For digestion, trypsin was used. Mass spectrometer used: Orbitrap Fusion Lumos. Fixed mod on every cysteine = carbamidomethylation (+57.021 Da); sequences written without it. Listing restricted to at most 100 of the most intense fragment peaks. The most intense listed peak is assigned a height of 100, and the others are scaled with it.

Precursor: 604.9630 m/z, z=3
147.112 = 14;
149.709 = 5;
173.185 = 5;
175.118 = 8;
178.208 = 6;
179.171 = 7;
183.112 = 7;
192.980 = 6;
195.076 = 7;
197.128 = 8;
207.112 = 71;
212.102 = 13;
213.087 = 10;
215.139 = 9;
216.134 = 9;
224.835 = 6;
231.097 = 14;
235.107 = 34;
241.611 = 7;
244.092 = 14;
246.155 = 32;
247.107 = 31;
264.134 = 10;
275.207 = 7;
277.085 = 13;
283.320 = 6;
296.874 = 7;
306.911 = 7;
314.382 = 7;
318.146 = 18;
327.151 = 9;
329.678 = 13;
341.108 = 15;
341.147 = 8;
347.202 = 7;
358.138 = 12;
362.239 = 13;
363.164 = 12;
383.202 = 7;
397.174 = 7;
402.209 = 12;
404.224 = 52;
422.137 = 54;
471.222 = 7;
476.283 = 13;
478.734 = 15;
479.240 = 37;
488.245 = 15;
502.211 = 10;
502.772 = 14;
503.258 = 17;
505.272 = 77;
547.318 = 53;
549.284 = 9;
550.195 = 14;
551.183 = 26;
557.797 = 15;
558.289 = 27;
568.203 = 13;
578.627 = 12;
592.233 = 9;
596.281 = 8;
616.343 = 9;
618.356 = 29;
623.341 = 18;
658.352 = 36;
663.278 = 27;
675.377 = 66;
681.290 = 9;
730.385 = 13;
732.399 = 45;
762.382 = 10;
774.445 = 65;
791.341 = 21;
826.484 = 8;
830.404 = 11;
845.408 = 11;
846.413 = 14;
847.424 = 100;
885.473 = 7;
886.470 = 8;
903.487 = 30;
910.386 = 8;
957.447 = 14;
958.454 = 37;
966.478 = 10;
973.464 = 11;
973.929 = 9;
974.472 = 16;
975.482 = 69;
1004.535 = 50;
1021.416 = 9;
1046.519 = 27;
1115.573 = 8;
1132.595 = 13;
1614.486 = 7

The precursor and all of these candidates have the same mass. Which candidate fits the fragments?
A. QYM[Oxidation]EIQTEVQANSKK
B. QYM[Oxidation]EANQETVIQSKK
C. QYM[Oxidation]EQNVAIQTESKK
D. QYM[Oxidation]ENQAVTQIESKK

Candidate A: QYM[Oxidation]EIQTEVQANSKK. Per candidate, the matched b and y ions number 14 for A, 5 for B, 5 for C and 5 for D.

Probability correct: 99%
Fragment matches:
- 147.112: y1
- 264.134: a2
- 275.207: y2
- 329.678: y6-NH3++
- 362.239: y3
- 422.137: b3-NH3
- 476.283: y4
- 502.772: y9++
- 547.318: y5
- 550.195: b4-H2O
- 551.183: b4-NH3
- 557.797: y10-H2O++
- 558.289: y10-NH3++
- 568.203: b4
- 623.341: y11++
- 658.352: y6-NH3
- 663.278: b5-H2O
- 675.377: y6
- 681.290: b5
- 774.445: y7
- 791.341: b6-H2O
- 885.473: y8-H2O
- 886.470: y8-H2O 13C
- 903.487: y8
- 1004.535: y9
- 1115.573: y10-NH3
- 1132.595: y10
Likely also present: YAQDNLTGTAR (2+), giving y1 175.118, b2 235.107, y2 246.155, y3 347.202, b3 363.164, y4 404.224, y5 505.272, b5 592.233, y6 618.356, y7 732.399, y8 847.424, y9 975.482, y10 1046.519